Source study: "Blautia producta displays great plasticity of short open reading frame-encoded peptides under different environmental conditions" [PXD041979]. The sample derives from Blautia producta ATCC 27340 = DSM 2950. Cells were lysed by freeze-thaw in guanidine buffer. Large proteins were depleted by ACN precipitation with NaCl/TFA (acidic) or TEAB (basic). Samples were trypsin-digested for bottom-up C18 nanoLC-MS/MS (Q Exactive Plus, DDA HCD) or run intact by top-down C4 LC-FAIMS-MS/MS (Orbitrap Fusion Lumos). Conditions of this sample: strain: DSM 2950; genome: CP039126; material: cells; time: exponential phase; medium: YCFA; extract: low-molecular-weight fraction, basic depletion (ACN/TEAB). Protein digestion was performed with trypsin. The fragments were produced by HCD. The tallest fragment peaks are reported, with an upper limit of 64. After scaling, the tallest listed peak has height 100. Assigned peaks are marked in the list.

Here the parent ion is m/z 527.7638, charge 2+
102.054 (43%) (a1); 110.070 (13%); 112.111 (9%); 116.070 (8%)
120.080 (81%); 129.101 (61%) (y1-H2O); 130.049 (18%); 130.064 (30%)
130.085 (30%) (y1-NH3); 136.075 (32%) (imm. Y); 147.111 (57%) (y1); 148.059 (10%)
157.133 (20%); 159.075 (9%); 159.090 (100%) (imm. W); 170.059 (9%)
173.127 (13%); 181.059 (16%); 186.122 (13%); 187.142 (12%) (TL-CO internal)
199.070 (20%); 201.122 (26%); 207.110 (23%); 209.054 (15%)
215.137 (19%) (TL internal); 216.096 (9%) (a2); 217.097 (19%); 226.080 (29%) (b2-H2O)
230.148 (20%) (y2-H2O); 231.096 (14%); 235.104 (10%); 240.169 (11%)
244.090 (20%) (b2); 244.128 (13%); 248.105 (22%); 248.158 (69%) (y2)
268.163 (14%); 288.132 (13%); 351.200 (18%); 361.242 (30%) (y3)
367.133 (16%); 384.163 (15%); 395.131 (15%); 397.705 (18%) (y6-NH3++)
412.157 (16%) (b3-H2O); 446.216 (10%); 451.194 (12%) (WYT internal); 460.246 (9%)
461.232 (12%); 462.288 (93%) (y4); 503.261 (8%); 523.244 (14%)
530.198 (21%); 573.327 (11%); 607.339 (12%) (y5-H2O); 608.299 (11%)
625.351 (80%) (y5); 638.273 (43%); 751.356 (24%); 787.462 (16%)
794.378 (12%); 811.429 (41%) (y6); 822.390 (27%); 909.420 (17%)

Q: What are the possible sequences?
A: ENWYTLTK
Estimated confidence: 99%

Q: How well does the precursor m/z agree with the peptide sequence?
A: The expected m/z is 527.7638, making the error -0.1 ppm.